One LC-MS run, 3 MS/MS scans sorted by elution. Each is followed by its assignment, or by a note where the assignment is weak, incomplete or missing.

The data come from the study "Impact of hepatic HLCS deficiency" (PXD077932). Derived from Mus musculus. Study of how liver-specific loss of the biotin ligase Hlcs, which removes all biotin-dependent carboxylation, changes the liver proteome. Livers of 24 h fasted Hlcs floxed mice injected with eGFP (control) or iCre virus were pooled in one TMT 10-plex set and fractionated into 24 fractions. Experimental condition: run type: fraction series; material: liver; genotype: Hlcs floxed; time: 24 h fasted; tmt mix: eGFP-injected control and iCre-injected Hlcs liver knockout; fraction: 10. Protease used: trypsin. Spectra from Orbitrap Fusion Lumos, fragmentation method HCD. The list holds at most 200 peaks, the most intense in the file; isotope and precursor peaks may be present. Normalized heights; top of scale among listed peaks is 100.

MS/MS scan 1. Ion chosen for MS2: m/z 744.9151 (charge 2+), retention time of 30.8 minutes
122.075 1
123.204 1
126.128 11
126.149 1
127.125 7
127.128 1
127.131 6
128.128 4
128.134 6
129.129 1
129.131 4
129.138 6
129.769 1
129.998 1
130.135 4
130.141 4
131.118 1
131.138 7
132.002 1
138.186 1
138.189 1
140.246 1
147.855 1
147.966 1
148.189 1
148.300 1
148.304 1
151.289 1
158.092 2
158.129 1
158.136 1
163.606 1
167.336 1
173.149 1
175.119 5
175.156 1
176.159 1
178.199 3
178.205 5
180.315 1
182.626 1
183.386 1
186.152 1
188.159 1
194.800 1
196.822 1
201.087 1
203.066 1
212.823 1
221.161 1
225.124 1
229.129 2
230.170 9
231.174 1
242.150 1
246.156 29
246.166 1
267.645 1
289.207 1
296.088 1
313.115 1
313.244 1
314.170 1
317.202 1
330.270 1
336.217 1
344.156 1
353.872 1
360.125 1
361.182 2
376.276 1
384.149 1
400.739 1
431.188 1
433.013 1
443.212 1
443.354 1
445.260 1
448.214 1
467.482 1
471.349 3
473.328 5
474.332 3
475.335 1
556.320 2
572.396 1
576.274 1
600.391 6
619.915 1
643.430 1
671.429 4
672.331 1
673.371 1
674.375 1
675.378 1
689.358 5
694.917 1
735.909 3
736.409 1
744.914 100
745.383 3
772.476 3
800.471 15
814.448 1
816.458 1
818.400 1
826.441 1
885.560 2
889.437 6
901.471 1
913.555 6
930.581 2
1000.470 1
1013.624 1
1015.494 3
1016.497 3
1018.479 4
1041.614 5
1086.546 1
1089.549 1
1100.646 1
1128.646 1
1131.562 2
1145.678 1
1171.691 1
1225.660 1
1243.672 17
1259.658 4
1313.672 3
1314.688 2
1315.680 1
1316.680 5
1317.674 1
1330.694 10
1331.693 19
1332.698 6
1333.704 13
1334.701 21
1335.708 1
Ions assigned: {"126.128": "tag reporter", "127.125": "tag reporter", "127.128": "tag reporter", "127.131": "tag reporter", "128.128": "tag reporter", "128.134": "tag reporter", "129.129": "tag reporter", "129.131": "tag reporter", "129.138": "tag reporter", "130.135": "tag reporter", "130.141": "tag reporter", "131.138": "tag reporter", "158.092": "y1-NH3+", "175.119": "y1+", "201.087": "internal-EA", "203.066": "internal-SD", "229.129": "y2-NH3+", "230.170": "cleaved tag", "231.174": "cleaved tag iso1", "242.150": "internal-LQ", "246.156": "y2+", "314.170": "internal-LEA", "330.270": "a1+", "344.156": "y3-NH3+", "361.182": "y3+", "400.739": "b5++", "431.188": "y4-NH3+", "443.212": "internal-LEAE", "443.354": "a2+", "448.214": "y4+", "471.349": "b2+", "572.396": "a3+", "576.274": "y5+", "600.391": "b3+", "643.430": "a4+", "671.429": "b4+", "672.331": "y6-NH3+", "689.358": "y6+", "735.909": "parent-H2O++", "736.409": "parent-H2O++ iso1", "744.914": "parent++", "772.476": "a5+", "800.471": "b5+", "818.400": "y7+", "885.560": "a6+", "889.437": "y8+", "913.555": "b6+", "1000.470": "y9-H2O+", "1013.624": "a7+", "1018.479": "y9+", "1041.614": "b7+", "1100.646": "a8+", "1128.646": "b8+", "1131.562": "y10+", "1225.660": "b9-H2O+", "1243.672": "b9+"}
ID: K[TMT6plex]LEAELQSDAR
Conf.: likely, 75%
Runners-up: [TMT6plex]-KLEAELQSDAR (long shot, 20%)
The peaks do not settle the modification site.
Taxon: Mus musculus

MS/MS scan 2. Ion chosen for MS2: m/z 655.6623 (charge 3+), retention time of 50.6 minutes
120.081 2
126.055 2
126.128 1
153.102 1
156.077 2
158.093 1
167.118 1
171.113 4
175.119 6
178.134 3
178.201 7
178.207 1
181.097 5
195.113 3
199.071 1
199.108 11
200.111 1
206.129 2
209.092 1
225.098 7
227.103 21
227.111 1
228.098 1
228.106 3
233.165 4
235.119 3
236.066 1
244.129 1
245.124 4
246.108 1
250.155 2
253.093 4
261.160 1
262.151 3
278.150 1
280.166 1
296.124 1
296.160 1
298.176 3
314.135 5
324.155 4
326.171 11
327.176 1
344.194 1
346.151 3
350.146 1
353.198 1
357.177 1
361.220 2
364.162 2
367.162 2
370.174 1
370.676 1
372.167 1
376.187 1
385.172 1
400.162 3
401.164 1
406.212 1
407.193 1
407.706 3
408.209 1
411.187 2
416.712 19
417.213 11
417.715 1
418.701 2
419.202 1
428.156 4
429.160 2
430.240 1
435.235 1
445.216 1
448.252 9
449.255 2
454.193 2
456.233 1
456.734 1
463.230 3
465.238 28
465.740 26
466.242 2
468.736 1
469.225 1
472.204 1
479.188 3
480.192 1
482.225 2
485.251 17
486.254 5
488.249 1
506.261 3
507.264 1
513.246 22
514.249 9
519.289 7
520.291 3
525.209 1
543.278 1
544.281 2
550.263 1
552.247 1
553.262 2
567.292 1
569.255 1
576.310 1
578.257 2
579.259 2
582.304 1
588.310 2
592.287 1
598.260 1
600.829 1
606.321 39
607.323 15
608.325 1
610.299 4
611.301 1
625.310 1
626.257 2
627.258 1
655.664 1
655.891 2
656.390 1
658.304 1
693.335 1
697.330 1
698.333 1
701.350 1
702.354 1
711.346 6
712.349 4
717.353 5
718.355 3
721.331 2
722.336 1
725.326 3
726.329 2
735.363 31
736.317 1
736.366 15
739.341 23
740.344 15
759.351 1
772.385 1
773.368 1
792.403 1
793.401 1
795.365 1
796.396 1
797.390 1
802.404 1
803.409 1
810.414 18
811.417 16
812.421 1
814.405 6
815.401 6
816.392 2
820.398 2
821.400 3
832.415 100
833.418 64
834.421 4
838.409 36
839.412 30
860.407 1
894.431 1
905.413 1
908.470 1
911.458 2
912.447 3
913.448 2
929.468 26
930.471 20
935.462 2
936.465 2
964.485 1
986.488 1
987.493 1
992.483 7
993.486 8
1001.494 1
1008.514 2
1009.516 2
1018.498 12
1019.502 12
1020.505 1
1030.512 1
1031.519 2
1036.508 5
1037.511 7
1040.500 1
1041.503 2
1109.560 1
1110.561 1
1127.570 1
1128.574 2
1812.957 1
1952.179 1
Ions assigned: {"120.081": "imm. F", "126.128": "tag reporter", "158.093": "y1-NH3+", "167.118": "internal-PP-CO", "171.113": "internal-PT-CO", "175.119": "y1+", "181.097": "internal-PT-H2O", "195.113": "internal-PP", "199.108": "internal-PT", "200.111": "internal-PT iso1", "209.092": "internal-PE-H2O", "225.098": "internal-DH-CO", "227.103": "internal-PE", "228.098": "internal-SAS-H2O", "228.106": "internal-PE iso1", "233.165": "a2+", "235.119": "internal-HP", "245.124": "y2-NH3+", "246.108": "internal-SAS", "253.093": "internal-DH", "261.160": "b2+", "262.151": "y2+", "278.150": "internal-PTP-H2O", "280.166": "internal-VPT-H2O", "296.124": "internal-PES-H2O", "296.160": "internal-PTP", "298.176": "internal-VPT", "314.135": "internal-PES", "324.155": "internal-PPE", "326.171": "internal-PEV", "327.176": "internal-PEV iso1", "344.194": "y3-NH3+", "346.151": "internal-HPE-H2O", "350.146": "internal-DHP", "361.220": "y3+", "364.162": "internal-HPE", "370.174": "b6++", "370.676": "b6++ iso1", "376.187": "b3+", "385.172": "internal-PESA", "400.162": "internal-FDH", "401.164": "internal-FDH iso1", "407.706": "y8-H2O++", "408.209": "y8-H2O++ iso1", "411.187": "internal-PPES", "416.712": "y8++", "417.213": "y8++ iso1", "417.715": "y8++ iso2", "430.240": "y4-H2O+", "448.252": "y4+", "449.255": "y4+ iso1", "456.233": "y9-H2O++", "463.230": "internal-HPEV", "465.238": "y9++", "465.740": "y9++ iso1", "466.242": "y9++ iso2", "472.204": "internal-PESAS", "479.188": "internal-DHPE", "480.192": "internal-DHPE iso1", "482.225": "internal-PPESA", "485.251": "a4+", "486.254": "a4+ iso1", "513.246": "b4+", "514.249": "b4+ iso1", "519.289": "y5+", "520.291": "y5+ iso1", "569.255": "internal-PPESAS", "582.304": "a5+", "588.310": "y6-H2O+", "592.287": "b5-H2O+", "606.321": "y6+", "607.323": "y6+ iso1", "608.325": "y6+ iso2", "610.299": "b5+", "611.301": "b5+ iso1", "655.664": "parent+++", "711.346": "a6+", "712.349": "a6+ iso1", "717.353": "y7-H2O+", "718.355": "y7-H2O+ iso1", "721.331": "b6-H2O+", "722.336": "b6-H2O+ iso1", "735.363": "y7+", "736.366": "y7+ iso1", "739.341": "b6+", "740.344": "b6+ iso1", "810.414": "a7+", "811.417": "a7+ iso1", "812.421": "a7+ iso2", "814.405": "y8-H2O+", "820.398": "b7-H2O+", "832.415": "y8+", "833.418": "y8+ iso1", "834.421": "y8+ iso2", "838.409": "b7+", "839.412": "b7+ iso1", "911.458": "y9-H2O+", "912.447": "y9-NH3+", "913.448": "y9-NH3+ iso1", "929.468": "y9+", "930.471": "y9+ iso1", "935.462": "b8+", "936.465": "b8+ iso1", "1008.514": "a9+", "1009.516": "a9+ iso1", "1018.498": "b9-H2O+", "1019.502": "b9-H2O+ iso1", "1020.505": "b9-H2O+ iso2", "1030.512": "y10+", "1036.508": "b9+", "1109.560": "y11-H2O+", "1110.561": "y11-H2O+ iso1", "1127.570": "y11+"}
ID: LFDHPEVPTPPESASVSR
Conf.: near certain, 99%
Monoisotopic mass: 1963.9640 Da; Explained intensity: 86%; Taxon: Mus musculus; Order not shown by the fragments: L1-F2

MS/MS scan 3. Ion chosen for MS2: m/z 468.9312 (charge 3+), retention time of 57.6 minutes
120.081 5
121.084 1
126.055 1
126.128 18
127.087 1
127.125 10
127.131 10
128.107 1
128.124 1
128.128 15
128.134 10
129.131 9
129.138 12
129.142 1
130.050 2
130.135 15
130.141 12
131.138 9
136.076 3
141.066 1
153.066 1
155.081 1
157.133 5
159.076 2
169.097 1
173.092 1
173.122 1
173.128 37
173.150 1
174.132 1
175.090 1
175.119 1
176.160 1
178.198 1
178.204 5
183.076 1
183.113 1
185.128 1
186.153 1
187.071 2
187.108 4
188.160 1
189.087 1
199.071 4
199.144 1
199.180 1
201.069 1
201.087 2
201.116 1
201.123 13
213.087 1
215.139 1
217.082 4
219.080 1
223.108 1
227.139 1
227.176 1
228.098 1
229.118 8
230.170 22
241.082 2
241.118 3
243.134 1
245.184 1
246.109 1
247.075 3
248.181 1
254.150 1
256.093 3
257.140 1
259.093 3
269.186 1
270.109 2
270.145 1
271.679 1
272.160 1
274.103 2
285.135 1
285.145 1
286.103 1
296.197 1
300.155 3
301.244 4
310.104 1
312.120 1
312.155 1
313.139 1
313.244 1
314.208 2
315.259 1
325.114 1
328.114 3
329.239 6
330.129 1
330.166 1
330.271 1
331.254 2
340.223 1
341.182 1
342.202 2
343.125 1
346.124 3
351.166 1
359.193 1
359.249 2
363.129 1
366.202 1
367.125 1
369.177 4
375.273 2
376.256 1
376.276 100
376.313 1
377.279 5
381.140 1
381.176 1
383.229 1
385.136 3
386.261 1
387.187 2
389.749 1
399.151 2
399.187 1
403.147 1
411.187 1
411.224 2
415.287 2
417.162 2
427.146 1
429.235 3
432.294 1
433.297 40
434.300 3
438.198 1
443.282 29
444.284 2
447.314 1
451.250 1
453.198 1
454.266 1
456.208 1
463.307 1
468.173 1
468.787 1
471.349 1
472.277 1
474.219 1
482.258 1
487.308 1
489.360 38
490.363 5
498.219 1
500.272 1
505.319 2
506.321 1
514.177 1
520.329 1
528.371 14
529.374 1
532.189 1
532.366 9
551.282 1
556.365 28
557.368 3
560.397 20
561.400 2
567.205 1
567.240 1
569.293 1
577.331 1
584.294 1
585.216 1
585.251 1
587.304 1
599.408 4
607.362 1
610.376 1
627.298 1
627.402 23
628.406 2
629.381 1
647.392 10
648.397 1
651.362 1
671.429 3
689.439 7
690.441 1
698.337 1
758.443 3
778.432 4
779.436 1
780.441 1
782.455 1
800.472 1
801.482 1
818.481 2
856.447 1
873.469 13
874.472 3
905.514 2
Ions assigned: {"126.128": "tag reporter", "127.125": "tag reporter", "127.131": "tag reporter", "128.124": "tag reporter", "128.128": "tag reporter", "128.134": "tag reporter", "129.131": "tag reporter", "129.138": "tag reporter", "129.142": "tag reporter", "130.135": "tag reporter", "130.141": "tag reporter", "131.138": "tag reporter", "141.066": "internal-AS-H2O", "157.133": "internal-AI-CO", "159.076": "internal-AS", "173.092": "internal-EA-CO", "173.128": "a2+", "174.132": "a2+ iso1", "183.076": "internal-EA-H2O", "183.113": "b2-H2O+", "185.128": "internal-AI", "187.071": "internal-DA", "189.087": "internal-SE-CO", "199.071": "internal-SE-H2O", "199.180": "internal-LL-CO", "201.087": "internal-EA", "201.123": "b2+", "217.082": "internal-SE", "227.176": "internal-LL", "229.118": "internal-LD", "230.170": "cleaved tag", "241.082": "internal-EE-H2O", "245.184": "y2++", "256.093": "internal-DAS-H2O", "259.093": "internal-EE", "274.103": "internal-DAS", "296.197": "b3-H2O+", "300.155": "internal-LDA", "312.120": "internal-EEA-H2O", "314.208": "b3+", "328.114": "internal-SEE-H2O", "330.129": "internal-EEA", "342.202": "internal-LLD", "346.124": "internal-SEE", "359.249": "y1-NH3+", "376.276": "y1+", "377.279": "y1+ iso1", "387.187": "internal-LDAS", "403.147": "internal-DASE", "411.224": "b4-H2O+", "417.162": "internal-ASEE", "429.235": "b4+", "471.349": "y2-H2O+", "472.277": "a5+", "482.258": "b5-H2O+", "489.360": "y2+", "490.363": "y2+ iso1", "500.272": "b5+", "560.397": "y3+", "561.400": "y3+ iso1", "569.293": "b6-H2O+", "587.304": "b6+", "671.429": "y4-H2O+", "689.439": "y4+", "690.441": "y4+ iso1", "698.337": "b7-H2O+", "800.472": "y5-H2O+", "801.482": "y5-H2O+ iso1", "818.481": "y5+", "905.514": "y6+"}
ID: SLLDASEEAIK[TMT6plex]
Conf.: near certain, 99%
Monoisotopic mass: 1403.7711 Da; Explained intensity: 59%; Taxon: Mus musculus; Order not shown by the fragments: S1-L2